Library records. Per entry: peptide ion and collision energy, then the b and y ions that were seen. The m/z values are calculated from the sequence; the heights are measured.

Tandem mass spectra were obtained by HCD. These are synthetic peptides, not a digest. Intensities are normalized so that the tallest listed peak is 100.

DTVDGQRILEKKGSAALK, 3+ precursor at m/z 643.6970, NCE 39
147.113|100(y1) 217.082|82(b2) 260.197|38(y2) 316.150|5(b3) 331.234|17(y3) 401.761|5(y8++) 402.271|13(y4) 489.303|6(y5)
546.325|42(y6) 674.420|28(y7) 749.957|36(y14++) 772.358|12(b7) 802.515|10(y8) 807.470|38(y15++) 835.447|6(b16++) 857.005|18(y16++)
885.442|7(b8) 1127.569|9(b10) 1255.664|6(b11)

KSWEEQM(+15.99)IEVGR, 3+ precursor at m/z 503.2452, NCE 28
175.119|7(y1) 216.134|4(b2) 232.140|19(y2) 287.171|5(y5++) 330.653|2(b5++) 331.209|46(y3) 360.689|7(y6++) 394.682|16(b6++)
402.214|7(b3) 424.718|3(y7++) 460.251|100(y4) 468.200|31(b7++) 531.256|10(b4) 573.336|66(y5) 660.299|18(b5) 720.371|15(y6)
788.357|29(b6) 935.393|23(b7) 1048.477|2(b8)

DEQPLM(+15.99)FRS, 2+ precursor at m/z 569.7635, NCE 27
106.050|1(y1) 245.077|27(b2) 262.151|3(y2) 335.173|2(y5++) 373.135|18(b3) 383.699|17(y6++) 409.219|10(y3) 447.729|5(y7++)
470.188|1(b4) 517.242|1(b8++) 556.255|7(y4) 583.272|1(b5) 669.339|4(y5) 730.308|1(b6) 766.392|100(y6) 894.450|8(y7)
1033.477|1(b8)